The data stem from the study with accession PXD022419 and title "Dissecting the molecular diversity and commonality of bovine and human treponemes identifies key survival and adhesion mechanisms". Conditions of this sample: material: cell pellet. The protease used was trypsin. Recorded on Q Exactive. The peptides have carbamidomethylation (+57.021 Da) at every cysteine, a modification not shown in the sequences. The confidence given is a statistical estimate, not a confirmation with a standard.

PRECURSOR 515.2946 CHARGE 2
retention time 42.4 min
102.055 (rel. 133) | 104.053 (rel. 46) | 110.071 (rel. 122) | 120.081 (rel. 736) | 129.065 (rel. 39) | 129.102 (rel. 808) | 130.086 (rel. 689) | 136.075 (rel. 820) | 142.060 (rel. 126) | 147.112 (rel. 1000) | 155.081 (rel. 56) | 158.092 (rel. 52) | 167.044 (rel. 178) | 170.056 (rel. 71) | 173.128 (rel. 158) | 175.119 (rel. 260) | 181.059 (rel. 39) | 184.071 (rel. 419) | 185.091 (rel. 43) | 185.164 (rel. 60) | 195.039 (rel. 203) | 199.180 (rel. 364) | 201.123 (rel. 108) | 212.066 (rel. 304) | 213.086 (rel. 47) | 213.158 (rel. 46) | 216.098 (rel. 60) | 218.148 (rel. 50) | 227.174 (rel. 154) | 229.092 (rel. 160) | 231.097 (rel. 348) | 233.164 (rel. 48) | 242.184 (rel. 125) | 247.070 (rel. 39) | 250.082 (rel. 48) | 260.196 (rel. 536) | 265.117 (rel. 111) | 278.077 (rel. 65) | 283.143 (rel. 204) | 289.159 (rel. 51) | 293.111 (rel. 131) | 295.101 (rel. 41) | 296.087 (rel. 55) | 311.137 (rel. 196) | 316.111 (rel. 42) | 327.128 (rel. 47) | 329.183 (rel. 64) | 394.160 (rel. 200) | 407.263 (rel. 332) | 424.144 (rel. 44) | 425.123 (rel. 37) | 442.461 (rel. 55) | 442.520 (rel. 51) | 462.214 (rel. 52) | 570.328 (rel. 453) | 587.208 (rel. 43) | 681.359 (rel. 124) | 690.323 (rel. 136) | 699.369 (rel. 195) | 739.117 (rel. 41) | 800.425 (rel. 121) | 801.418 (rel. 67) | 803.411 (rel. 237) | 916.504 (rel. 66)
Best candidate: IILVEDEAK
Reliability: 0.99
Modifications: none; Molecular formula: C46H80N10O16; Monoisotopic mass: 1028.5754 Da; Precursor error: -0.7 ppm; Explained intensity: 33%; Cleavages seen: 6 of 8; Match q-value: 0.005; Protein: ABC transporter permease (HMPREF9195_01045, A0AA87NUZ6); Neutral mass: 1028.575 Da
Interpreted peaks:
  102.055 imm. E
  129.102 y1-H2O
  130.086 y1-NH3
  147.112 y1
  199.180 a2
  201.123 y2-NH3
  218.148 y2
  227.174 b2
  316.111 int(DEA)
  329.183 y3-H2O
  462.214 y4
  690.323 y6
  803.411 y7
  916.504 y8